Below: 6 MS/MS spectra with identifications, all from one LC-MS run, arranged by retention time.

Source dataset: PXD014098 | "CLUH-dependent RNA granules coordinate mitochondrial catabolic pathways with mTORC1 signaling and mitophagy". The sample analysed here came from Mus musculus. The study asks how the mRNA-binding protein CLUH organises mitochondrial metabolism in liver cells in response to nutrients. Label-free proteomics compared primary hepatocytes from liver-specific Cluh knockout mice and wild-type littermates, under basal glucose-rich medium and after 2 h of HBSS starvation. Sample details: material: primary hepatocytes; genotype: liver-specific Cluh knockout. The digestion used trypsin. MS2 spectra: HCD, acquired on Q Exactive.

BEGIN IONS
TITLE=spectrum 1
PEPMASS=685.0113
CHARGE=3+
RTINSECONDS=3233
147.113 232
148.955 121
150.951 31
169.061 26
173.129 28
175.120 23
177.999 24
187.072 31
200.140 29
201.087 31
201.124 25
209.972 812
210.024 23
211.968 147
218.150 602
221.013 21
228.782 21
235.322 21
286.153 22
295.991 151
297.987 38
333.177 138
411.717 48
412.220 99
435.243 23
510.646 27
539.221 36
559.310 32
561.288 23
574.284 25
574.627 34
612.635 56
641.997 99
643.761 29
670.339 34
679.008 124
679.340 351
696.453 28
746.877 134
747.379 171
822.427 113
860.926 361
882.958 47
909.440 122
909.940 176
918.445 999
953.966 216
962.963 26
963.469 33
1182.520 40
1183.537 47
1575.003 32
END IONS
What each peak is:
* 147.113 = y1 +K
* 218.150 = y2 +A
* 333.177 = y3 +D
* 561.288 = y5 +LD
* 641.997 = y16+++
* 286.153 = b2 +ER
* 435.243 = b6++
* 746.877 = b12++
* 860.926 = b14++ +LD
* 918.445 = b15++ +D
* 953.966 = b16++ +A
* 200.140 = y2-H2O
* 201.124 = y2-NH3
* 909.440 = b15-H2O++
* 909.940 = b15-NH3++
* 679.008 = prec-H2O+++
* 679.340 = prec-NH3+++
* 169.061 = int(GE-H2O)
* 187.072 = int(GE)
* 747.379 = b12++ M+1
Proposed peptide: ERQWLRHQATGELDDAK
How sure: 90%
Competing matches: nothing close
Modifications: none; Intensity explained: 63%; Observed mass: 2052.012 Da

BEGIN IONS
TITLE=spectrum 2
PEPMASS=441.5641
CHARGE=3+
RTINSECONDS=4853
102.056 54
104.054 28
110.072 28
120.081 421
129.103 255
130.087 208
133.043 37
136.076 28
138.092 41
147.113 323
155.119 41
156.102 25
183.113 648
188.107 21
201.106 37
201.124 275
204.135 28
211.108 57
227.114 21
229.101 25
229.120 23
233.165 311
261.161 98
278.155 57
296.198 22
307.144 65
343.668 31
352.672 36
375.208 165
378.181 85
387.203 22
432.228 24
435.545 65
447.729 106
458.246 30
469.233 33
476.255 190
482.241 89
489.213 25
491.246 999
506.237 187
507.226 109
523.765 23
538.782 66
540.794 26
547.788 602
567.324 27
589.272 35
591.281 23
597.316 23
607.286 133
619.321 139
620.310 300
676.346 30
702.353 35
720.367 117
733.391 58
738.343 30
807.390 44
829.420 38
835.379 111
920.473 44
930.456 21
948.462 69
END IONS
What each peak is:
* 147.113 = y1 +K
* 278.155 = y2 +M
* 375.208 = y3 +P
* 188.107 = y3++
* 476.255 = y4 +T
* 591.281 = y5 +D
* 738.343 = y6 +F
* 447.729 = y7++ +R
* 491.246 = y8++ +S
* 547.788 = y9++ +I
* 597.316 = y10++ +V
* 229.120 = b2 +EV
* 129.103 = y1-H2O
* 130.087 = y1-NH3
* 458.246 = y4-H2O
* 482.241 = y8-H2O++
* 538.782 = y9-H2O++
* 211.108 = b2-H2O
* 567.324 = b5-H2O
* 829.420 = b7-H2O
* 930.456 = b8-H2O
* 102.056 = a1
* 201.124 = a2
* 201.106 = int(PM-CO)
* 229.101 = int(PM)
* 506.237 = int(SRFD)
* 104.054 = imm M
* 120.081 = imm F
Proposed peptide: EVISRFDTPMK
How sure: 99%
Competing matches: nothing close
Modifications: none; Intensity explained: 59%; Observed mass: 1321.670 Da

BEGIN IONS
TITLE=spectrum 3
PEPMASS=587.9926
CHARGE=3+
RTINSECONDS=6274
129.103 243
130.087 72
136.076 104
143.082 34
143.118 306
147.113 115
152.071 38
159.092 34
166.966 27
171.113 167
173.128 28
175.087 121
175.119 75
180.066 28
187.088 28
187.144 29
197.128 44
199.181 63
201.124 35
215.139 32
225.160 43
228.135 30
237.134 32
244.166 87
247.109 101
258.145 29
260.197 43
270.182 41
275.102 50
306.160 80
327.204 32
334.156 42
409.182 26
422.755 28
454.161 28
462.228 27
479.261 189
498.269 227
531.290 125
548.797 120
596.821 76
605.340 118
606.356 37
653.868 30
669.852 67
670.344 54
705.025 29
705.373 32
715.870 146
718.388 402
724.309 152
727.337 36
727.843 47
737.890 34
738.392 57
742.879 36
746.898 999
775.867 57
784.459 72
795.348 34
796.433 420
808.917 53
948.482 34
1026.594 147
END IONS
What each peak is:
* 175.119 = y1 +R
* 462.228 = y4 +SAE
* 422.755 = y7++ +RLL
* 548.797 = y9++ +HD
* 605.340 = y10++ +L
* 718.388 = y12++ +PE
* 746.898 = y13++ +G
* 498.269 = y13+++
* 796.433 = y14++ +V
* 531.290 = y14+++
* 171.113 = b2 +GL
* 270.182 = b3 +V
* 327.204 = b4 +G
* 596.821 = y10-NH3++
* 737.890 = y13-H2O++
* 738.392 = y13-NH3++
* 143.118 = a2
* 173.128 = int(LS-CO)
* 201.124 = int(LS)
Proposed peptide: GLVGPELHDRLLSAER
How sure: 99%
Competing matches: nothing close
Modifications: none; Intensity explained: 54%; Observed mass: 1760.956 Da

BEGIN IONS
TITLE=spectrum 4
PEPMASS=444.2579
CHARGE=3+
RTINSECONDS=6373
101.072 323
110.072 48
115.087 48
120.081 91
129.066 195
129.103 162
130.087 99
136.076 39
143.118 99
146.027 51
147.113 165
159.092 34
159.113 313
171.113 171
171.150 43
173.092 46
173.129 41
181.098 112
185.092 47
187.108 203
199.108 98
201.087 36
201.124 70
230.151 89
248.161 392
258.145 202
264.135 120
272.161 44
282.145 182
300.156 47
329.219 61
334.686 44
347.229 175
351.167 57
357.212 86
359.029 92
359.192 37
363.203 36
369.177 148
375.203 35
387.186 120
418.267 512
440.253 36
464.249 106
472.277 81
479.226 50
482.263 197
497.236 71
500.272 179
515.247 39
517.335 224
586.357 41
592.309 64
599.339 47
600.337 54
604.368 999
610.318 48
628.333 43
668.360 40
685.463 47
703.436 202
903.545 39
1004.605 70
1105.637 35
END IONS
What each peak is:
* 147.113 = y1 +K
* 248.161 = y2 +T
* 347.229 = y3 +V
* 418.267 = y4 +A
* 517.335 = y5 +V
* 604.368 = y6 +S
* 703.436 = y7 +V
* 903.545 = y9 +SL
* 1004.605 = y10 +T
* 129.066 = b2 +GA
* 515.247 = b6
* 628.333 = b7 +L
* 129.103 = y1-H2O
* 130.087 = y1-NH3
* 230.151 = y2-H2O
* 329.219 = y3-H2O
* 201.124 = y4-NH3++
* 586.357 = y6-H2O
* 497.236 = b6-H2O
* 610.318 = b7-H2O
* 101.072 = a2
* 600.337 = a7
* 143.118 = int(VA-CO)
* 159.113 = int(VS-CO)
* 171.113 = int(VA)
* 181.098 = int(PT-H2O)
* 187.108 = int(VS)
* 199.108 = int(PT)
* 258.145 = int(SVA)
* 272.161 = int(AVT)
* 282.145 = int(PTT-H2O)
* 300.156 = int(PTT)
* 357.212 = int(VSVA)
* 387.186 = int(PTTS)
* 500.272 = int(PTTSL)
* 599.339 = int(PTTSLV)
Proposed peptide: GAPTTSLVSVAVTK
How sure: 99%
Competing matches: nothing close
Modifications: none; Intensity explained: 77%; Observed mass: 1329.752 Da

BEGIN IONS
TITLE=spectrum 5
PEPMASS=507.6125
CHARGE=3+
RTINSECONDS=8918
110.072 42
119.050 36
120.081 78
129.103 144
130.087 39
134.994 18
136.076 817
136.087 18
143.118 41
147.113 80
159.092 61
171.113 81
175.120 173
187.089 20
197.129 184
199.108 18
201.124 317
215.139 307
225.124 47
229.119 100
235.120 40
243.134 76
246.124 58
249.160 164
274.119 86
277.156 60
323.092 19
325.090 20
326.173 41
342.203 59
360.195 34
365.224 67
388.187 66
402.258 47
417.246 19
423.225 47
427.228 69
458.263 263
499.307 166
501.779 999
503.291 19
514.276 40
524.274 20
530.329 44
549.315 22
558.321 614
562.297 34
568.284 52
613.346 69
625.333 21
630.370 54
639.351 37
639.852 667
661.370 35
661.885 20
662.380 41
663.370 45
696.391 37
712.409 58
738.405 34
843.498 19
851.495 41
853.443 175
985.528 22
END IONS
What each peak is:
* 175.120 = y1 +R
* 402.258 = y3 +AR
* 630.370 = y5 +VE
* 365.224 = y6++ +V
* 458.263 = y7++ +W
* 501.779 = y8++ +S
* 558.321 = y9++ +L
* 639.852 = y10++ +Y
* 696.391 = y11++ +L
* 243.134 = b2 +EL
* 514.276 = y4-NH3
* 613.346 = y5-NH3
* 712.409 = y6-NH3
* 985.528 = y8-NH3
* 549.315 = y9-H2O++
* 225.124 = b2-H2O
* 388.187 = b3-H2O
* 215.139 = a2
* 201.124 = int(LS)
* 229.119 = int(VE)
* 246.124 = int(SW-CO)
* 249.160 = int(LY-CO)
* 274.119 = int(SW)
* 277.156 = int(LY)
* 136.076 = imm Y
* 159.092 = imm W
Proposed peptide: ELYLSWVVEARR
How sure: 99%
Competing matches: nothing close
Modifications: none; Intensity explained: 73%; Observed mass: 1519.816 Da

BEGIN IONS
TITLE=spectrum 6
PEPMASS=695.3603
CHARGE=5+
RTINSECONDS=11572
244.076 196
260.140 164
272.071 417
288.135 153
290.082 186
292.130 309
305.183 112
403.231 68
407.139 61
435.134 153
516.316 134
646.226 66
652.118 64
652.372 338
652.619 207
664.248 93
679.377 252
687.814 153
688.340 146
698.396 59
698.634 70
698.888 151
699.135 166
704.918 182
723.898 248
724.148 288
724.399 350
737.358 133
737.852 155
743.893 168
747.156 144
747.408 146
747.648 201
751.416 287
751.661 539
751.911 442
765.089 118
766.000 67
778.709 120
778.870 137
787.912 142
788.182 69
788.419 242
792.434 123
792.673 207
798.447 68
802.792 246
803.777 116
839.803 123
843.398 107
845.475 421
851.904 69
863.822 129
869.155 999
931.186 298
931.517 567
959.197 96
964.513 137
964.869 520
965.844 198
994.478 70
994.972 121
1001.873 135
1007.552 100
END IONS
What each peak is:
* 305.183 = y3 +GTK
* 704.918 = y12++
* 765.089 = y20+++
* 802.792 = y21+++ +L
* 845.475 = y22+++ +Q
* 869.155 = y23+++ +A
* 931.186 = y24+++ +W
* 964.869 = y25+++ +T
* 1007.552 = y26+++ +Q
* 290.082 = b2 +EC[Carbamidomethyl]
* 272.071 = b2-H2O
* 435.134 = b3-H2O
* 664.248 = b5-H2O
* 931.517 = y24+++ M+1
Proposed peptide: EC[Carbamidomethyl]YQTWAQLEREAGTQLHRQTELLLLGTK
How sure: 90%
Competing matches: nothing close
Modifications: carbamidomethylation on C2; Intensity explained: 35%; Observed mass: 3471.765 Da